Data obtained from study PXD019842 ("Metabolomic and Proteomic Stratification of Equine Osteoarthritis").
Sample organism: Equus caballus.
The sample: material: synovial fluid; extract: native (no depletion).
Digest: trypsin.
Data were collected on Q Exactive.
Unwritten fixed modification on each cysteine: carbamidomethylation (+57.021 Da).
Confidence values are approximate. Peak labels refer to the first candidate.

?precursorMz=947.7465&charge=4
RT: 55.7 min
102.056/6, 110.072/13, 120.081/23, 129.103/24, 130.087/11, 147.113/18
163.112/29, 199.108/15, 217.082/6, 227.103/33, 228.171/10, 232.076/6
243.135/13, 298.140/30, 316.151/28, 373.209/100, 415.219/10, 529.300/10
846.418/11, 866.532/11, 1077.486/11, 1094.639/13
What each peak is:
m/z 102.056: imm E
m/z 120.081: imm F
m/z 129.103: y1-H2O
m/z 130.087: y1-NH3
m/z 147.113: y1
m/z 199.108: PE-CO internal
m/z 217.082: b2
m/z 227.103: PE internal
m/z 228.171: VK internal
m/z 232.076: CA internal
m/z 243.135: EL internal
m/z 298.140: b3-H2O
m/z 316.151: b3
m/z 373.209: y3
m/z 415.219: b4
m/z 529.300: y5
m/z 846.418: y8
m/z 866.532: b8
m/z 1077.486: y10
m/z 1094.639: b10
Best candidate: DTVVKPLLVELEGIEKEETFNTLLCASETGVPEK (0.90)
Formula: C167H275N39O58S | Precursor mass error: +2.1 ppm | Explained intensity: 90% | Bonds covered: 10 of 33 | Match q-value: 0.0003 | Source protein: Pregnancy zone protein (LOC100061763, F6REX3) | Location: 903-936 | Taxon: Equus caballus | Neutral mass: 3786.957 Da